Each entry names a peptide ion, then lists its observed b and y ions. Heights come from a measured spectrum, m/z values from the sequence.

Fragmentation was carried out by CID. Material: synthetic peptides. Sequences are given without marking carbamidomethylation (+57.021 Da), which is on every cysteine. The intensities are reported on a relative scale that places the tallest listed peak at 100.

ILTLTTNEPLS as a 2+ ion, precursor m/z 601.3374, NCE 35
219.1339 3 y2
227.1754 7 b2
316.1867 62 y3
328.2231 15 b3
441.3072 18 b4
445.2293 19 y4
542.3548 57 b5
559.2722 20 y5
643.4025 19 b6
660.3199 75 y6
757.4454 21 b7
761.3676 51 y7
874.4517 20 y8
886.4880 100 b8
975.4993 7 y9
983.5408 22 b9
1088.5834 1 y10
1096.6249 34 b10

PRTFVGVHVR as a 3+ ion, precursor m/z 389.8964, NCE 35
127.5842 1 b2++
137.5973 1 y2++
175.1190 15 y1
178.1080 1 b3++
206.1268 66 y3++
251.6423 5 b4++
254.1611 4 b2
255.6610 14 y4++
274.1874 42 y2
284.1717 28 y5++
301.1765 4 b5++
329.6872 5 b6++
333.7059 8 y6++
355.2088 4 b3
379.2214 6 b7++
407.2401 1 y7++
411.2463 100 y3
447.7509 24 b8++
457.7640 2 y8++
497.2851 6 b9++
502.2773 45 b4
510.3147 15 y4
535.8145 4 y9++
567.3362 61 y5
601.3456 18 b5
658.3671 52 b6
666.4045 3 y6
757.4355 23 b7
813.4730 1 y7
894.4944 1 b8
914.5207 1 y8

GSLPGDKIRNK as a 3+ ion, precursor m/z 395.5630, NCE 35
131.0815 1 y2++
145.0608 4 b2
147.1128 1 y1
209.1321 1 y3++
258.1448 3 b3
261.1557 1 y2
265.6741 1 y4++
328.1741 1 b7++
329.7216 12 y5++
355.1976 1 b4
412.2191 1 b5
415.7458 5 y7++
462.7667 5 b9++
464.2722 70 y8++
519.7881 5 b10++
520.8142 100 y9++
527.2460 2 b6
530.3409 2 y4
564.3302 2 y10++
655.3409 1 b7
658.4359 2 y5
768.4250 1 b8
773.4628 1 y6
830.4843 1 y7
924.5261 1 b9
927.5370 1 y8

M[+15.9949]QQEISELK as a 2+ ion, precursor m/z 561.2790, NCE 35
260.1969 33 y2
276.1013 31 b2
295.1814 9 y5++
389.2395 13 y3
404.1598 18 b3
476.2715 78 y4
487.7613 2 y8++
533.2025 23 b4
589.3555 36 y5
646.2865 29 b5
718.3981 70 y6
733.3185 7 b6
846.4567 100 y7
862.3611 24 b7
974.5153 7 y8
975.4452 19 b8

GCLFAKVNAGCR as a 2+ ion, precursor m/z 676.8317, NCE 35
218.0594 13 b2
331.1435 36 b3
335.1496 3 y2
339.1756 2 b6++
392.1711 15 y3
402.7109 14 y7++
438.2294 8 y8++
463.2082 19 y4
478.2119 12 b4
481.2498 1 b9++
509.7606 1 b10++
511.7636 36 y9++
549.2490 20 b5
568.3057 27 y10++
577.2511 85 y5
648.3210 13 y11++
776.4124 35 b7
804.4145 95 y7
875.4516 100 y8
890.4553 8 b8
961.4924 7 b9
1018.5139 2 b10
1022.5200 60 y9
1135.6041 12 y10
1178.5446 5 b11
1295.6348 1 y11

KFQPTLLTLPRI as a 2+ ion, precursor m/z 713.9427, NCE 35
276.1707 6 b2
288.2030 1 y2
356.7394 1 y6++
358.2105 1 b6++
385.2558 8 y3
404.2292 9 b3
413.2815 1 y7++
498.3398 7 y4
501.2820 1 b4
512.3317 4 y9++
521.8184 1 b9++
570.3448 1 b10++
576.3610 1 y10++
599.3875 21 y5
602.3297 1 b5
648.3953 6 b11++
649.8952 2 y11++
825.5557 5 y7
828.4978 4 b7
926.6033 5 y8
929.5455 2 b8
1023.6561 100 y9
1042.6295 6 b9
1139.6823 1 b10
1151.7147 18 y10
1295.7834 1 b11
1298.7831 16 y11

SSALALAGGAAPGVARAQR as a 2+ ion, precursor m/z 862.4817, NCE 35
246.1084 2 b3
303.1775 9 y2
359.1925 12 b4
374.2146 34 y3
430.2296 30 b5
463.2700 7 y9++
527.2993 20 y11++
530.3157 7 y4
543.3137 29 b6
555.8100 24 y12++
591.3286 38 y13++
601.3528 21 y5
614.3508 18 b7
647.8705 38 y14++
671.3723 10 b8
675.8781 3 b16++
683.3891 52 y15++
700.4213 8 y6
711.3966 13 b17++
728.3937 20 b9
739.9312 26 y16++
757.4427 13 y7
775.4259 35 b18++
775.4497 35 y17++
799.4308 29 b10
854.4955 100 y8
870.4680 4 b11
925.5327 31 y9
967.5208 1 b12
996.5698 8 y10
1024.5422 1 b13
1053.5912 14 y11
1110.6127 73 y12
1123.6106 6 b14
1181.6498 46 y13
1194.6477 1 b15
1294.7339 23 y14
1350.7488 30 b16
1365.7710 9 y15
1421.7859 8 b17
1478.8550 2 y16
1549.8445 89 b18
1549.8921 89 y17

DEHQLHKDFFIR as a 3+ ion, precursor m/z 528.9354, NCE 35
175.1190 5 y1
218.1394 1 y3++
245.0768 6 b2
288.2030 2 y2
291.6736 1 y4++
312.1428 2 b5++
380.6723 13 b6++
382.1357 11 b3
413.2345 50 y6++
435.2714 16 y3
444.7198 46 b7++
481.7640 20 y7++
502.2332 46 b8++
510.1943 14 b4
538.3060 7 y8++
575.7675 5 b9++
582.3398 44 y4
602.3353 30 y9++
623.2784 12 b5
649.3016 3 b10++
670.8647 100 y10++
697.3668 77 y5
705.8437 9 b11++
735.3860 1 y11++
760.3373 25 b6
825.4617 23 y6
962.5207 2 y7
1003.4592 1 b8
1075.6047 1 y8

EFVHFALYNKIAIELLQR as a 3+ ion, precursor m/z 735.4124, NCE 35
257.1264 1 b4++
265.1765 1 y4++
277.1183 3 b2
303.1775 7 y2
366.1792 1 b6++
376.1867 1 b3
386.2398 2 y6++
416.2616 13 y3
421.7584 1 y7++
478.3004 4 y8++
504.2529 2 b8++
513.2456 6 b4
529.3456 26 y4
542.3478 7 y9++
561.2744 2 b9++
599.3693 6 y10++
625.3218 9 b10++
658.3882 42 y5
660.3140 13 b5
680.9010 14 y11++
681.8639 39 b11++
717.3824 41 b12++
731.3511 1 b6
771.4723 49 y6
772.9616 33 y13++
773.9245 28 b13++
838.4457 9 b14++
842.5094 100 y7
844.4352 24 b7
846.4958 48 y14++
894.9878 15 b15++
915.0253 33 y15++
951.5298 9 b16++
955.5935 37 y8
964.5594 13 y16++
1007.4985 16 b8
1015.5591 6 b17++
1083.6885 2 y9
1121.5415 11 b9
1197.7313 1 y10
1249.6365 6 b10
1360.7947 1 y11
1362.7205 1 b11
1433.7576 1 b12
1473.8788 1 y12
1544.9159 1 y13
1546.8417 1 b13
1788.9683 1 b15
1829.0432 1 y15

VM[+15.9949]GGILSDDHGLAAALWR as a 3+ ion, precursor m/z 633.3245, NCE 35
247.1111 4 b2
304.1326 1 b3
308.6819 1 y5++
344.2005 1 y6++
361.1540 2 b4
361.1983 2 y2
429.2532 1 y8++
474.2381 4 b5
474.2823 4 y3
497.7827 3 y9++
521.2371 2 b10++
545.3195 2 y4
549.7479 1 b11++
555.2961 7 y10++
587.3221 2 b6
606.2899 3 b12++
616.3566 4 y5
641.8085 1 b13++
656.3256 13 y12++
674.3542 1 b7
677.3270 1 b14++
687.3937 4 y6
712.8456 22 b15++
712.8677 22 y13++
769.3876 5 b16++
769.4097 5 y14++
789.3811 2 b8
797.9205 6 y15++
800.4777 1 y7
826.4312 100 y16++
857.4992 4 y8
899.9489 8 y17++
904.4081 1 b9
994.5581 1 y9
1041.4669 1 b10
1098.4884 1 b11
1109.5851 1 y10
1211.5725 1 b12
1224.6119 1 y11
1311.6440 1 y12
1424.6838 1 b15
1424.7281 1 y13
1537.7679 1 b16
1537.8121 1 y14

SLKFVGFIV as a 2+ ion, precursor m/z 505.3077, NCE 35
201.1234 9 b2
231.1703 16 y2
288.1812 1 b5++
329.2183 13 b3
378.2387 2 y3
390.2262 10 b7++
405.2496 1 y7++
435.2602 11 y4
446.7682 100 b8++
461.7917 1 y8++
476.2867 3 b4
534.3286 2 y5
575.3552 21 b5
632.3766 3 b6
681.3970 6 y6
779.4450 61 b7
809.4920 28 y7
892.5291 32 b8
922.5760 1 y8

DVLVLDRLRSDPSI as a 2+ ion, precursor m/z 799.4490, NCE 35
316.1867 2 y3
328.1867 2 b3
394.2191 1 y7++
427.2551 2 b4
431.2137 1 y4
472.2696 7 y8++
518.2457 1 y5
540.3392 2 b5
540.8298 2 b9++
584.3458 9 b10++
586.3251 1 y10++
635.8593 1 y11++
641.8593 100 b11++
655.3661 1 b6
674.3468 1 y6
690.3857 1 b12++
692.4014 1 y12++
733.9017 2 b13++
741.9355 11 y13++
787.4308 1 y7
811.4672 1 b7
924.5513 1 b8
943.5320 2 y8
1058.5588 1 y9
1080.6523 1 b9
1167.6844 1 b10
1171.6429 1 y10
1270.7114 1 y11
1282.7114 1 b11
1379.7642 1 b12

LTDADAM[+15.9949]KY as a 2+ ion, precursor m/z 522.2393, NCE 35
182.0812 6 y1
215.1390 25 b2
310.1761 11 y2
322.1414 1 y5++
330.1660 6 b3
357.6600 1 y6++
401.2031 8 b4
415.1735 3 y7++
431.7024 6 b8++
457.2115 7 y3
465.6973 5 y8++
516.2300 3 b5
528.2487 5 y4
587.2672 2 b6
643.2756 22 y5
714.3127 18 y6
734.3026 11 b7
829.3397 100 y7
862.3975 17 b8
930.3873 13 y8